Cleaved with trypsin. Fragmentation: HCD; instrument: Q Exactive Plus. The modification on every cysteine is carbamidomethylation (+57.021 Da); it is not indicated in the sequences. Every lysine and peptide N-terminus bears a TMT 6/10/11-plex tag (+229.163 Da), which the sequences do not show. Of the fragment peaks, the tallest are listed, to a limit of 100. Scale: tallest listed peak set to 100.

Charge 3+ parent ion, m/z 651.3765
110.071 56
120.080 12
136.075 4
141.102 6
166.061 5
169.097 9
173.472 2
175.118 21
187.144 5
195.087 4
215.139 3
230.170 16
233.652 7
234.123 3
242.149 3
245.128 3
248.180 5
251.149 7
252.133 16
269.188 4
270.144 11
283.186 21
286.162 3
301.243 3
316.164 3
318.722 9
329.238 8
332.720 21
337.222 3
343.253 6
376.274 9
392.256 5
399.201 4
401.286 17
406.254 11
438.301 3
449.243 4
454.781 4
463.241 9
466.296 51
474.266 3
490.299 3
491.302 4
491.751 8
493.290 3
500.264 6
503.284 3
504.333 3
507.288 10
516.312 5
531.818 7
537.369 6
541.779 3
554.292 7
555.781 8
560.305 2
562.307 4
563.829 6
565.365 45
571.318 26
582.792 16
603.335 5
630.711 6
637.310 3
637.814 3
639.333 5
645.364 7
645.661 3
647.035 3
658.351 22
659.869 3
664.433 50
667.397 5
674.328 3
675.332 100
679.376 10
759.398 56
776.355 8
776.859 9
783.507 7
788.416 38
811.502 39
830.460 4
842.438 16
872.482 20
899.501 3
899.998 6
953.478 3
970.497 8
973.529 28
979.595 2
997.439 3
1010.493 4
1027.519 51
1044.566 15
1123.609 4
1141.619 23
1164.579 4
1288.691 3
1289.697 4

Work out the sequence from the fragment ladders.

The precursor has m/z 651.3765 and charge 3+, which gives a neutral mass of 1951.108 Da.

y ions read from the C-terminal end; the starting point is water plus a proton (19.018):
y1 175.118: +156.100 = R
y? 474.266: +299.148 = tentatively L/I + W, order unknown
y? 571.318: +97.052 = P
y? 658.351: +87.033 = S
y? 759.398: +101.047 = T
y? 872.482: +113.084 = L/I
y? 973.529: +101.047 = T
y? 1044.566: +71.037 = A
y? 1141.619: +97.053 = P
y? 1288.691: +147.072 = F
From the last y ion to the intact peptide (MH+): 663.42 = a gap (residues unknown)

b ions, from the N-terminus, starting at a proton (1.007):
b1 329.238: +328.231 = V with the terminal +229.16
b2 466.296: +137.058 = H
b3 565.365: +99.069 = V
b4 664.433: +99.068 = V
b5 811.502: +147.069 = F
b7 979.595: +168.093 = tentatively A + P, order unknown

Result: VHVVFPATLTSP<gap 299.148>R, incomplete where a mass is shown. L = Leu or Ile.

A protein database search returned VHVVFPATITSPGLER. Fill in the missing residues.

Gap 299.148 -> GLE (299.148)
The peptide's calculated mass is 1951.109 Da.

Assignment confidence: high
Assignments:
759.40  y7
110.07  immonium H
466.30  b2
664.43  b4
565.37  b3
811.50  b5
973.53  y9
571.32  y5
1141.62  y11
658.35  y6
175.12  y1
283.19  b3^2
332.72  b4^2
872.48  y8
230.17  whole tag
252.13  int PAT-H2O
1044.57  y10
120.08  immonium F
406.25  b5^2
270.14  int PAT
169.10  int PA
329.24  b1
233.65  b2^2
783.51  a5
531.82  b8-H2O^2
554.29  y5-NH3
141.10  int PA-CO
537.37  a3
187.14  int TI-CO
562.31  y11-H2O^2
1289.70  y12 isotope
1123.61  y11-H2O
454.78  b6^2
1288.69  y12
286.16  y5^2
490.30  b7^2
245.13  int FP
474.27  y4
316.16  int FPA
215.14  int TI
438.30  a2
301.24  a1
979.60  b7
Likely also present: ICGDIHGQYYDLLR/3 at m/z 651.33, with y3 401.29, b2 503.28, y4 516.31, b3 560.31, b4 675.33, y5 679.38, b5 788.42, y6 842.44, y7 970.50, y8 1027.52, y9 1164.58